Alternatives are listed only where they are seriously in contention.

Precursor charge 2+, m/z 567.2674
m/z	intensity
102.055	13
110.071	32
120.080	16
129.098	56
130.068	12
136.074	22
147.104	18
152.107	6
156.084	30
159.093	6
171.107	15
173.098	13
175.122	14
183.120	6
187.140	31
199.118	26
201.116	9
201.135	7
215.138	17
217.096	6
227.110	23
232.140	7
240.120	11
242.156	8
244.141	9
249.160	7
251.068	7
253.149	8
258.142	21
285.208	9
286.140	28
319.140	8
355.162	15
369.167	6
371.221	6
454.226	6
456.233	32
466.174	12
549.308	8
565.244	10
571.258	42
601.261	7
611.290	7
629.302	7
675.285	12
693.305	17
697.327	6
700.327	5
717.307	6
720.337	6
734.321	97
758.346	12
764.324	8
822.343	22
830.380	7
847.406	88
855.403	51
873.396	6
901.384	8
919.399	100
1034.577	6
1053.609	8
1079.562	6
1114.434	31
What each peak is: y2 +YH (319.140), y3 +M[Oxidation] (466.174), y4 +V (565.244), y5 +Q (693.305), y6 +E (822.343), y7 +P (919.399), b2 +LT (215.138), y5-CH4SO (629.302), y6-CH4SO (758.346), y7-CH4SO (855.403), y7-H2O (901.384), PEQ internal (355.162), PEQV internal (454.226), PEQVM[Oxidation] internal (601.261), PEQVM[Oxidation]Y internal (764.324), imm E (102.055), imm H (110.071), imm Y (136.074)
Sequence: LTPEQVM[Oxidation]YH, probability 0.99
PTMs: oxidation on M7 | Formula: C50H76N12O16S | Precursor mass error: -1.8 ppm | Precursor neutral mass: 1132.520 Da | Termini: one end was not made by the enzyme | Residues the ladder does not order: L1-T2, Y8-H9

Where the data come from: enzyme=trypsin.